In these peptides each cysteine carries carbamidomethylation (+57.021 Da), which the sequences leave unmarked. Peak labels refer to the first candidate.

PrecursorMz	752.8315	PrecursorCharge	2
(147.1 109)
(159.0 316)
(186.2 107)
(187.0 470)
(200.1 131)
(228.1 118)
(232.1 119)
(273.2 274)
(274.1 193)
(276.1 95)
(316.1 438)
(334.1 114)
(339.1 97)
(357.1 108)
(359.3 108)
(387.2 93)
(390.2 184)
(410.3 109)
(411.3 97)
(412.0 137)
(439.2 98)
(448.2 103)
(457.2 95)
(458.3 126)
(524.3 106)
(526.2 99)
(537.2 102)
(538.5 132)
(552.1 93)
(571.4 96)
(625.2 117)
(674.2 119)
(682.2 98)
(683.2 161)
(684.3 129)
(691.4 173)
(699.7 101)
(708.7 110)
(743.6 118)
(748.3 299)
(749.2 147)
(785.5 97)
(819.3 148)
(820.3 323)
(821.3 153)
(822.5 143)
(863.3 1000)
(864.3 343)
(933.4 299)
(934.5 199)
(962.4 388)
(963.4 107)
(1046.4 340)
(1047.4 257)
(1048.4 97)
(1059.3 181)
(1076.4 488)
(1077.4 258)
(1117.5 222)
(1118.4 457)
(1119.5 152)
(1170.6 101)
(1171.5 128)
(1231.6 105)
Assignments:
m/z 147.1: y1 +K
m/z 276.1: y2 +E
m/z 390.2: y3 +N
m/z 691.4: y5 +WD
m/z 748.3: y6 +G
m/z 863.3: y7 +D
m/z 962.4: y8 +V
m/z 1076.4: y9 +N
m/z 187.0: b2 +GE
m/z 316.1: b3 +E
m/z 1171.5: y10-18
m/z 526.2: b5-17
m/z 625.2: b6-17
m/z 749.2: y6 13C
m/z 864.3: y7 13C
m/z 963.4: y8 13C
m/z 1077.4: y9 13C
Putative peptide: GEEINVDGWDNEK [confident, 99%]
Elemental formula: C63H93N17O26; Calculated monoisotopic mass: 1503.6478 Da; Precursor mass error: +0.5 ppm; Share of listed intensity explained: 40%; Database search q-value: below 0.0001; Protein match: Glycine--tRNA ligase (glyQS, D6GQM0); Protein positions: 114-126; Protein's organism: Filifactor alocis; Observed mass: 1503.648 Da

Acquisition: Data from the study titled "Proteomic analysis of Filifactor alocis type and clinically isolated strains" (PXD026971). Sample: Filifactor alocis. The study compares the whole proteomes of a Filifactor alocis reference strain and nine clinical oral isolates by label-free quantification, in triplicate cultures per strain. Strains carrying the RTX toxin gene ftxA are compared with strains lacking it. The proteins had been digested by trypsin. Acquisition: HCD on Orbitrap Fusion. Fragments were measured at unit resolution, so match them within 0.5 m/z.